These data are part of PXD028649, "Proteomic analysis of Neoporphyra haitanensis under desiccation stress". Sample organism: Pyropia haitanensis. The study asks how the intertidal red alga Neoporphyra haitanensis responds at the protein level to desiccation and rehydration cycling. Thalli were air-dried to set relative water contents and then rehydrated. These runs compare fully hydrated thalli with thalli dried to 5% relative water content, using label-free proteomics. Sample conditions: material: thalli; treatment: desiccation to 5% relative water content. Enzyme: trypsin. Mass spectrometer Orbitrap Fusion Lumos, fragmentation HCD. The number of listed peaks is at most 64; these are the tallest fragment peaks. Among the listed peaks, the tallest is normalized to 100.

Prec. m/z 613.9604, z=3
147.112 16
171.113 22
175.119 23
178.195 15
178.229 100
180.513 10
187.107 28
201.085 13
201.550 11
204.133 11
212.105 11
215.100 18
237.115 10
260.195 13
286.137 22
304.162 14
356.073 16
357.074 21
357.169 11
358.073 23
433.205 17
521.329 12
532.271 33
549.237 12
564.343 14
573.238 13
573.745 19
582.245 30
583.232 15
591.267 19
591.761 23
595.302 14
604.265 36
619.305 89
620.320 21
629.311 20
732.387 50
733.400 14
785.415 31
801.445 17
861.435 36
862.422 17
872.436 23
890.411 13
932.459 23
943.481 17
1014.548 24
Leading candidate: VAAETYDGTAELSVEER
Reliability: very high
Matched intensity: 29% | Bonds covered: 9 of 16 | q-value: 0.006 | Measured neutral mass: 1838.859 Da | Order taken from the database: V1-A2, A3-T9
Fragment matches:
175.119	y1
304.162	y2
433.205	y3
532.271	y4
619.305	y5
732.387	y6
861.435	y7
932.459	y8
171.113	b2